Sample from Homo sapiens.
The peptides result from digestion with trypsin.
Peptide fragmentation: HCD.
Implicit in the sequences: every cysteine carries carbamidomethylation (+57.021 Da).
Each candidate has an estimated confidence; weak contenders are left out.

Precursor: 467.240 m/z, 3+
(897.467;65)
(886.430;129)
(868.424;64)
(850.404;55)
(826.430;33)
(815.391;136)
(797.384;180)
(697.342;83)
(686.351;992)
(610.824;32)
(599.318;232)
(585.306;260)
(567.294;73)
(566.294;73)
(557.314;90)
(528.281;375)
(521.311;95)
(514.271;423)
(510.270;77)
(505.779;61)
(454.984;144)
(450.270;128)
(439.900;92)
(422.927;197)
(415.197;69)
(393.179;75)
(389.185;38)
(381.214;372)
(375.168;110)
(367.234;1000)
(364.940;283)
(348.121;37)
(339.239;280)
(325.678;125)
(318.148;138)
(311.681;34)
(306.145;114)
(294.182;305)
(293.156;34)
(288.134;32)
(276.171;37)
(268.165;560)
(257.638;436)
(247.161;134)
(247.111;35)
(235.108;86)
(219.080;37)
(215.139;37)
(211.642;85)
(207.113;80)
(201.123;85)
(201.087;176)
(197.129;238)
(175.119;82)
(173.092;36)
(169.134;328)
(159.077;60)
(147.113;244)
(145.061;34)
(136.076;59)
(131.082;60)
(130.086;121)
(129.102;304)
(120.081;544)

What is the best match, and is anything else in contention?
PVAVM(ox)AESAFSFK
Match confidence: 90%

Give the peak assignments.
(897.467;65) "unknown"
(886.430;129) "y(8)"
(868.424;64) "y(8)-H2O"
(850.404;55) "unknown"
(826.430;33) "unknown"
(815.391;136) "y(7)"
(797.384;180) "y(7)-H2O"
(697.342;83) "unknown"
(686.351;992) "y(6)"
(610.824;32) "unknown"
(599.318;232) "y(5)"
(585.306;260) "b(6)"
(567.294;73) "b(6)-H2O"
(566.294;73) "unknown"
(557.314;90) "a(6)"
(528.281;375) "y(4)"
(521.311;95) "b(6)-CH4SO"
(514.271;423) "b(5)"
(510.270;77) "y(4)-H2O"
(505.779;61) "unknown"
(454.984;144) "unknown"
(450.270;128) "b(5)-CH4SO"
(439.900;92) "unknown"
(422.927;197) "unknown"
(415.197;69) "unknown"
(393.179;75) "internal SAFS"
(389.185;38) "internal AVM(ox)A"
(381.214;372) "y(3)"
(375.168;110) "unknown"
(367.234;1000) "b(4)"
(364.940;283) "unknown"
(348.121;37) "internal M(ox)AE"
(339.239;280) "a(4)"
(325.678;125) "unknown"
(318.148;138) "internal AVM(ox)"
(311.681;34) "unknown"
(306.145;114) "internal SAF"
(294.182;305) "y(2)"
(293.156;34) "unknown"
(288.134;32) "internal SAF-H2O"
(276.171;37) "y(2)-H2O"
(268.165;560) "b(3)"
(257.638;436) "unknown"
(247.161;134) "unknown"
(247.111;35) "internal VM(ox)"
(235.108;86) "internal FS"
(219.080;37) "internal M(ox)A"
(215.139;37) "unknown"
(211.642;85) "unknown"
(207.113;80) "internal FS-CO"
(201.123;85) "unknown"
(201.087;176) "internal AE"
(197.129;238) "b(2)"
(175.119;82) "unknown"
(173.092;36) "internal AE-CO"
(169.134;328) "a(2)"
(159.077;60) "internal SA"
(147.113;244) "y(1)"
(145.061;34) "unknown"
(136.076;59) "unknown"
(131.082;60) "internal SA-CO"
(130.086;121) "y(1)-NH3"
(129.102;304) "y(1)-H2O"
(120.081;544) "imm. F"

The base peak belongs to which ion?
m/z 367.234 represents b(4), namely the first 4 residues (PVAV), charge 1+.

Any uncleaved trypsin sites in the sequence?
The peptide contains none.